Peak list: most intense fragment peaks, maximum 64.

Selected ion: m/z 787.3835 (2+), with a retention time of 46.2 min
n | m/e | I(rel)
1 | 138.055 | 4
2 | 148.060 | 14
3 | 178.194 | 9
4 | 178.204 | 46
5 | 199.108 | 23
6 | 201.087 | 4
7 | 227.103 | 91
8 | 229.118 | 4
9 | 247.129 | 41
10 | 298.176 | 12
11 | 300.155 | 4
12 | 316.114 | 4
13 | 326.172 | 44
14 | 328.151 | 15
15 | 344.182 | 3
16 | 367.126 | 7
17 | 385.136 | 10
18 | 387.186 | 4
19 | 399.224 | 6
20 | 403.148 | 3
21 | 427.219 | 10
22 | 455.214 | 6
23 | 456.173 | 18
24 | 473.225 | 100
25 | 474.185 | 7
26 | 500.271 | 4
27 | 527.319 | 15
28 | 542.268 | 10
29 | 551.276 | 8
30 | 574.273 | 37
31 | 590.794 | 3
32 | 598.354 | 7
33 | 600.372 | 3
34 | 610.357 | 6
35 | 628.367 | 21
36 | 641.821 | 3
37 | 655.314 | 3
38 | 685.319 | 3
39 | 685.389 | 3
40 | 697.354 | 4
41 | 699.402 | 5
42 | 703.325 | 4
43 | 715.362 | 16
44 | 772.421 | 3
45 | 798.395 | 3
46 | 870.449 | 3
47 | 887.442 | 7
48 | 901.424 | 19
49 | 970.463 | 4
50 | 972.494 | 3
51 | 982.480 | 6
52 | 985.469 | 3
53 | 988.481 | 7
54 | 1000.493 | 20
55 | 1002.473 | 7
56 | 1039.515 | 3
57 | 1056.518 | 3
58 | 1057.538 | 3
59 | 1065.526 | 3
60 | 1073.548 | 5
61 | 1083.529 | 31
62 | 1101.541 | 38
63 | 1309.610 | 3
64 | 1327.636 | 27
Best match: [+42.0106]-ADSSAKIADVTPEVE (99%)
Modified residues: acetylation on the N-terminus
Backbone bonds with an ion: 10 of 14
Peak assignments:
y1: 148.06
internal TP: 199.11
a2: 201.09
internal PE: 227.10
y2-18: 229.12
y2: 247.13
internal VTP: 298.18
internal IAD: 300.16
b3: 316.11
internal PEV: 326.17
internal TPE: 328.15
b4-18: 385.14
internal ADVT: 387.19
internal IADV: 399.22
b4: 403.15
internal VTPE: 427.22
y4-18: 455.21
b5-18: 456.17
y4: 473.23
b5: 474.19
b11-18^2: 542.27
b11^2: 551.28
y5: 574.27
b12-18^2: 590.79
b13-18^2: 655.31
b7-18: 697.35
b7: 715.36
b9: 901.42
y9: 972.49
b10-18: 982.48
b10: 1000.49
a11: 1073.55
b11-18: 1083.53
b11: 1101.54
b13: 1327.64

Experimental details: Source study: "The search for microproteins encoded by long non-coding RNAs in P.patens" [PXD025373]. The sample was obtained from Physcomitrium patens. Sample conditions: material: gametophore; extract: endogenous peptides. The peptides under study were measured in the absence of a protease digestion step. These are HCD spectra acquired on Q Exactive HF.